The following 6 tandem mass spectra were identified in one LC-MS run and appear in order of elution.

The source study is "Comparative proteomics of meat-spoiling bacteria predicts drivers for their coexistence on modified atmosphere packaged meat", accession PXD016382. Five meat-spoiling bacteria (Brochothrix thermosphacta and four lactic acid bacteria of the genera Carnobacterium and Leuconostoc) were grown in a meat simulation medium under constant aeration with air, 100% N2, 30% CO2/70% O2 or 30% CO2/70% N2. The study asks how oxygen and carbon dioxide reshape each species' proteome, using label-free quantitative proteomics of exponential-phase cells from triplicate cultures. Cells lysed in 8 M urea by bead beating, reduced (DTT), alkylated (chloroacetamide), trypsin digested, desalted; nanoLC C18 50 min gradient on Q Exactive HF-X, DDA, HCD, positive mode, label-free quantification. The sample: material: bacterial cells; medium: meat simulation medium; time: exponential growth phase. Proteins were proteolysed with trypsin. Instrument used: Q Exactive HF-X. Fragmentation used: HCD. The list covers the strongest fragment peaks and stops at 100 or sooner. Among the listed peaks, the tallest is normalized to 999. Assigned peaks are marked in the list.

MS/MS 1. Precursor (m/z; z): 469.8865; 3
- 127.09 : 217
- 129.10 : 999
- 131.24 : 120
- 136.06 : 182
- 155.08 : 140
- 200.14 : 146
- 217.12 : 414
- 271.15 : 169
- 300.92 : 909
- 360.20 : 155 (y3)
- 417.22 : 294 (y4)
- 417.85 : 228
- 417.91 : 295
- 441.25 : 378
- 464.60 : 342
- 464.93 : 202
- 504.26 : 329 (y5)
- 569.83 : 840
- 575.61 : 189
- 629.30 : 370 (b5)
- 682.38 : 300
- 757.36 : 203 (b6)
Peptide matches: {"DRELDQM(ox)SGGQR": "90%"}
Modifications: oxidation on M7; Chemical formula: C53H90N20O23S; Explained intensity: 18%; Bonds covered: 5 of 11

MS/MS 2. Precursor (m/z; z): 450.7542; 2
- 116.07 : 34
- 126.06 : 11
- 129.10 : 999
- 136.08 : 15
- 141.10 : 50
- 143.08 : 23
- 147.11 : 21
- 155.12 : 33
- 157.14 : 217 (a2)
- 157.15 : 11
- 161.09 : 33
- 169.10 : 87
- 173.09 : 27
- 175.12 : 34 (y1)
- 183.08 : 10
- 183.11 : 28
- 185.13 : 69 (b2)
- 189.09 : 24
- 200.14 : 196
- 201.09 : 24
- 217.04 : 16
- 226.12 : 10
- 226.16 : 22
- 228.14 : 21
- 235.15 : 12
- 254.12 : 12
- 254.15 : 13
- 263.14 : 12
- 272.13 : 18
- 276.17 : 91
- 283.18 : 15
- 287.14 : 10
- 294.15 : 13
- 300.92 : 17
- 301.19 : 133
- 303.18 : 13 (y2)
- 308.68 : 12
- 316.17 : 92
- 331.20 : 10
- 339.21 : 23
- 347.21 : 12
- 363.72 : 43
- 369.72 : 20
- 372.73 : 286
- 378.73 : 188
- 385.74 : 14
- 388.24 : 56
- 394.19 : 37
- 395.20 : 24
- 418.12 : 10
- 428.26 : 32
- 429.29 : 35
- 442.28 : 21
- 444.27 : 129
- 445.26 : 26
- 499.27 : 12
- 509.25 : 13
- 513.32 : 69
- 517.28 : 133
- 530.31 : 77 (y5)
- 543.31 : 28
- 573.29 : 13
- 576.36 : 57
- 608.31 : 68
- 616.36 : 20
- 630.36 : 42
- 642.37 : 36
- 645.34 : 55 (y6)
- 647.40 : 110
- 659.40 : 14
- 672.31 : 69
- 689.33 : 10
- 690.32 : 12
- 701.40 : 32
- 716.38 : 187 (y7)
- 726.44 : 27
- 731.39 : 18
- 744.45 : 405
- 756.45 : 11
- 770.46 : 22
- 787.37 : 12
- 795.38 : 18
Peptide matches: {"AIADGGIQR": "90%"}
Modifications: none; Chemical formula: C37H65N13O13; Explained intensity: 13%; Bonds covered: 5 of 8

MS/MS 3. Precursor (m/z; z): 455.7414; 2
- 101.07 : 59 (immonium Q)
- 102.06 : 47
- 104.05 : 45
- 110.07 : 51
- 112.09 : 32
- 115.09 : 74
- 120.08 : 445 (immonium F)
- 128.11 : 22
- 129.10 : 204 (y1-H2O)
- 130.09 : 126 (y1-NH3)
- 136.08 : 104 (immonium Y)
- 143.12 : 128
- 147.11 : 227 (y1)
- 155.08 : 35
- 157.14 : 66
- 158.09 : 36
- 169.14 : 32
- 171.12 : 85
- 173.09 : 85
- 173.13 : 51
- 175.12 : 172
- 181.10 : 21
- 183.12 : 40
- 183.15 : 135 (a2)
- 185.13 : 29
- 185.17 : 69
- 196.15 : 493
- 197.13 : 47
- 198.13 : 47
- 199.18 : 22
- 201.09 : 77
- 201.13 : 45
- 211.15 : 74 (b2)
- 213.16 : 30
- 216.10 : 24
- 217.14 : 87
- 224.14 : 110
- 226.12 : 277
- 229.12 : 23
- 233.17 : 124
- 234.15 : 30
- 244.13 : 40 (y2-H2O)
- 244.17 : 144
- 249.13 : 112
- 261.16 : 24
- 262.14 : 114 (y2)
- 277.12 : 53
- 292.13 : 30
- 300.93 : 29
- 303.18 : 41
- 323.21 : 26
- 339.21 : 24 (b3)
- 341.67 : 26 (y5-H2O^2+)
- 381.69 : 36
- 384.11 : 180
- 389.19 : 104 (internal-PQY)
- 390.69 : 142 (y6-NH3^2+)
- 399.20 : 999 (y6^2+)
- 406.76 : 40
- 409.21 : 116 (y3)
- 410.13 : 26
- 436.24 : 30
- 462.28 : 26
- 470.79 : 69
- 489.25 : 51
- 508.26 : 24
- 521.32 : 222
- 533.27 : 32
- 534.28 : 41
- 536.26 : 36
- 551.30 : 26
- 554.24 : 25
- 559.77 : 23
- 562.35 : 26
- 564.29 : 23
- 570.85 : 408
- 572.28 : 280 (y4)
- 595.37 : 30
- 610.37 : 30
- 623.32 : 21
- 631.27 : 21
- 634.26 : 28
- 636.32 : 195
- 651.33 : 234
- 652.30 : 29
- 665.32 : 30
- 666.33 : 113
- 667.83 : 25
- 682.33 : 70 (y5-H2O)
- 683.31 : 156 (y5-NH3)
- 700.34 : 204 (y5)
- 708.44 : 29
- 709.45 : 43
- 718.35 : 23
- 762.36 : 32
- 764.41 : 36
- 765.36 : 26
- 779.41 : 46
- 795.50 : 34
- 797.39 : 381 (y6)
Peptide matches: {"LPQYFDK": "99%"}
Modifications: none; Chemical formula: C44H63N9O12; Explained intensity: 43%; Bonds covered: 6 of 6

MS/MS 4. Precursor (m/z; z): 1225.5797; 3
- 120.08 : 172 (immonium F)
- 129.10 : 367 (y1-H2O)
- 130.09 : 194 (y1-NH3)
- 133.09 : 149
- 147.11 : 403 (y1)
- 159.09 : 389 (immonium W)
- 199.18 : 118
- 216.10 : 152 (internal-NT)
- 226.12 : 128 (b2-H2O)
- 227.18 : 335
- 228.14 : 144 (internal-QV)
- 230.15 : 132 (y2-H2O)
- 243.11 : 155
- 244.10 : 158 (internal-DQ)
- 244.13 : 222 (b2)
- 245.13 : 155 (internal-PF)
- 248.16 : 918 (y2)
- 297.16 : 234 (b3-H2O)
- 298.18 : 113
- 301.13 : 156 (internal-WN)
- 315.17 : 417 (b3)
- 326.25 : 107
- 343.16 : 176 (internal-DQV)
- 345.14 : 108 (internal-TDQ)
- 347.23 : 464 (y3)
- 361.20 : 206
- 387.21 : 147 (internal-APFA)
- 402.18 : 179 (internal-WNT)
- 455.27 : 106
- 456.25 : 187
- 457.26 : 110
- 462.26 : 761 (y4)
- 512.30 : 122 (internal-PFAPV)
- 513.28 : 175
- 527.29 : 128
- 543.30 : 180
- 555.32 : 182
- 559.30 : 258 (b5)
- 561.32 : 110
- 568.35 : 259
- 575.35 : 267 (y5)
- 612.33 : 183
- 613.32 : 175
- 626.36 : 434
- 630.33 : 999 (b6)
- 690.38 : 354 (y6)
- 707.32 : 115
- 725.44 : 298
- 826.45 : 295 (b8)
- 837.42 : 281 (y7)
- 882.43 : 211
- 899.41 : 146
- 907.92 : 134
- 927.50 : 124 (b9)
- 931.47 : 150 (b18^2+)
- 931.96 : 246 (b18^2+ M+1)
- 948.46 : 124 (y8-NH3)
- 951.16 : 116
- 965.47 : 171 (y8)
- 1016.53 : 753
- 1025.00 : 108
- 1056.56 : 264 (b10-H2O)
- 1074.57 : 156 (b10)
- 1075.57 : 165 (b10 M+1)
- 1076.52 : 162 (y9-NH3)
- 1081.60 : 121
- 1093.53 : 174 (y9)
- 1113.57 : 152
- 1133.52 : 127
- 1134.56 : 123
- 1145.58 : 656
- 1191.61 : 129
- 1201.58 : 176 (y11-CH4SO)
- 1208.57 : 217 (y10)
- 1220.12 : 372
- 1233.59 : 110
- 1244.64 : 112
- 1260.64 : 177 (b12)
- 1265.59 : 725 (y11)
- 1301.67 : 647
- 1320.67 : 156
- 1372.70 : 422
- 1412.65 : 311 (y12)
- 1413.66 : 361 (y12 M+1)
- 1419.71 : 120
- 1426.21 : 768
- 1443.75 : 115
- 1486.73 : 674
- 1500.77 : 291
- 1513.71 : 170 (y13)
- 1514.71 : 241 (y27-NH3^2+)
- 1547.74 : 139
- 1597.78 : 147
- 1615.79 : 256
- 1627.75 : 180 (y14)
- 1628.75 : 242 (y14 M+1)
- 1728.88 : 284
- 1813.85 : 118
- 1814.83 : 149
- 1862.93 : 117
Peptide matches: {"DKAPFAPVTFADGTTDQVWNTFGDQQM(ox)DLDVTK": "90%"}
Modifications: oxidation on M27; Chemical formula: C162H240N40O56S; Explained intensity: 53%; Bonds covered: 23 of 32

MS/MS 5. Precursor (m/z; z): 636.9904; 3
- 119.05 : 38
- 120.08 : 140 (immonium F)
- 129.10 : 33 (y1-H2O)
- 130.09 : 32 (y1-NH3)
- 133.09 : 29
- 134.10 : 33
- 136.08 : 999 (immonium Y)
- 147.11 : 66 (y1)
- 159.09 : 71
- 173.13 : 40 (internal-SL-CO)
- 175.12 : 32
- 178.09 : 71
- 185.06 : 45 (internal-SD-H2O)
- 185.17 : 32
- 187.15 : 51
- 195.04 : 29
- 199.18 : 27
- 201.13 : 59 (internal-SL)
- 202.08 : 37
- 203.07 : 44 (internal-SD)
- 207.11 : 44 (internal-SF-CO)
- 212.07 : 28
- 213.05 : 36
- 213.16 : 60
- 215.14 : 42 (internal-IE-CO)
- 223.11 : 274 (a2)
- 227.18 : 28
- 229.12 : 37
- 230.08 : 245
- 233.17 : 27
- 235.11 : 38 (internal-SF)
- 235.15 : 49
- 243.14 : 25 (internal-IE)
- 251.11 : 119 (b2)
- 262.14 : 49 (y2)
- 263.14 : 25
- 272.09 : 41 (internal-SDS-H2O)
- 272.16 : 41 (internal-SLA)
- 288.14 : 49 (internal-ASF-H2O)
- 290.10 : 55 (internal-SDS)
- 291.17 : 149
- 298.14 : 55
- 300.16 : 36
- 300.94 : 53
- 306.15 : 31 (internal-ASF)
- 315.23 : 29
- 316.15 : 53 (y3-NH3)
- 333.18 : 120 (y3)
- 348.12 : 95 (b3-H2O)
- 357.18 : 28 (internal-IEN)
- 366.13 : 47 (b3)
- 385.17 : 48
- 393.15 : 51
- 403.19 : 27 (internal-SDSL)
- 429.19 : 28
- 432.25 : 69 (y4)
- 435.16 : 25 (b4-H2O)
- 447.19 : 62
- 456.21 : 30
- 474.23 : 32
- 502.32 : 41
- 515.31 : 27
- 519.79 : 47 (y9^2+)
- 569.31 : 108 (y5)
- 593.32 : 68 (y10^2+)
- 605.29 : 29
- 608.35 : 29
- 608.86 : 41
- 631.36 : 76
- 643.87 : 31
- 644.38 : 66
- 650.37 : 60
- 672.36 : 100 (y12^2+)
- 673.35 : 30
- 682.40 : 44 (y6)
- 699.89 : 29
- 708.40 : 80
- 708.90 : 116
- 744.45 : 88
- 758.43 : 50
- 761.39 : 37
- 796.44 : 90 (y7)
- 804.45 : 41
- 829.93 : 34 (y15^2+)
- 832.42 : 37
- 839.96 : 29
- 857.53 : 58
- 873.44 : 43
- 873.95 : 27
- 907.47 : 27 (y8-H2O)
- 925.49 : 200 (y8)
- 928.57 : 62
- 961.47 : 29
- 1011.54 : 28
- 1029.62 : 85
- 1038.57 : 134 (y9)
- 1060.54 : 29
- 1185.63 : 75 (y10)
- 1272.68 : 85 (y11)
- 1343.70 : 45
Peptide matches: {"YSDSLASFIENLHVADK": "99%"}
Modifications: none; Chemical formula: C85H129N21O29; Explained intensity: 56%; Bonds covered: 14 of 16
Further peaks fit a co-eluting peptide: DNYVEAWTALIEAQKR, charge 3, m/z 636.34; its peaks: y1 175.12, b2 230.08, b3 393.15, y4 502.32, y5 631.36, y6 744.45, y7 857.53, y8 928.57, y9 1029.62

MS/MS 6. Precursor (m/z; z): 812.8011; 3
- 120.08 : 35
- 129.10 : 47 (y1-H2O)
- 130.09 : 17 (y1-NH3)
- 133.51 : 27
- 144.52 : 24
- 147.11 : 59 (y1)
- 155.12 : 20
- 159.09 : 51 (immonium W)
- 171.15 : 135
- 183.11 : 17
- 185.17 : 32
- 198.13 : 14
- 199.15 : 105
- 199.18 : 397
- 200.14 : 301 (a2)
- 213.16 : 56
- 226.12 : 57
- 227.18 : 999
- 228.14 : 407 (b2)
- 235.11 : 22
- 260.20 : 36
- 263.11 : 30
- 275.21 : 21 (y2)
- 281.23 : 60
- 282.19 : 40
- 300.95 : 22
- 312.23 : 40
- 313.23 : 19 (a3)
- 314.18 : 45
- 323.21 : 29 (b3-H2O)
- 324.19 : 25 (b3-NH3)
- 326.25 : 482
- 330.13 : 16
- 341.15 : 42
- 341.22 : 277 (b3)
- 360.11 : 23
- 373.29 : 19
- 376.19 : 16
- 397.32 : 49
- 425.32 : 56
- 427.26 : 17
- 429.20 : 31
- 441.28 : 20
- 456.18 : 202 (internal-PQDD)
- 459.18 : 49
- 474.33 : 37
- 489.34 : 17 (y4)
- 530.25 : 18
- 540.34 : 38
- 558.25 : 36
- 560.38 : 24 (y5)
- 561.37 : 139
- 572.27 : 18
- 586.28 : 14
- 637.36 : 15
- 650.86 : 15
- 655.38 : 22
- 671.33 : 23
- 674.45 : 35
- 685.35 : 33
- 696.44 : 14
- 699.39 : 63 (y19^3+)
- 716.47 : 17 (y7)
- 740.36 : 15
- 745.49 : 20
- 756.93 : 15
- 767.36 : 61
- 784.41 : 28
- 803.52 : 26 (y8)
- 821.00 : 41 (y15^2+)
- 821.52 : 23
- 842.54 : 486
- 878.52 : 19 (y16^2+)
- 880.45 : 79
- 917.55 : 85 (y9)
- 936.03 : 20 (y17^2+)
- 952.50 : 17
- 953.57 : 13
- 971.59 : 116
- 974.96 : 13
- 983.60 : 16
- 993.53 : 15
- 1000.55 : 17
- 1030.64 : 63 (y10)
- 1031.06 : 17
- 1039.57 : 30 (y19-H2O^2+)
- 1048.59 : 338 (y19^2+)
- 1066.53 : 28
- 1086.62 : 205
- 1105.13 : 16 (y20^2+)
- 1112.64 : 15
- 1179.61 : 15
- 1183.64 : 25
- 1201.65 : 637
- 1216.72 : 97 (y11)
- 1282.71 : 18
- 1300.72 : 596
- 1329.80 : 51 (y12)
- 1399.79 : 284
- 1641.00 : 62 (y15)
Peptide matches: {"NLIPQDDPTLLWINSGVATLKK": "99%"}
Modifications: none; Chemical formula: C111H182N28O33; Explained intensity: 28%; Bonds covered: 15 of 21
Further peaks fit a co-eluting peptide: ILVVDDEPAISTLLK, charge 2, m/z 813.48; its peaks: b2 227.18, y2 260.20, b3 326.25, y3 373.29, b4 425.32, y4 474.33, b5 540.34, y5 561.37, b6 655.38, y6 674.45, y7 745.49, b7 784.41, y8 842.54, y9 971.59, y10 1086.62, y11 1201.65, y12 1300.72, y13 1399.79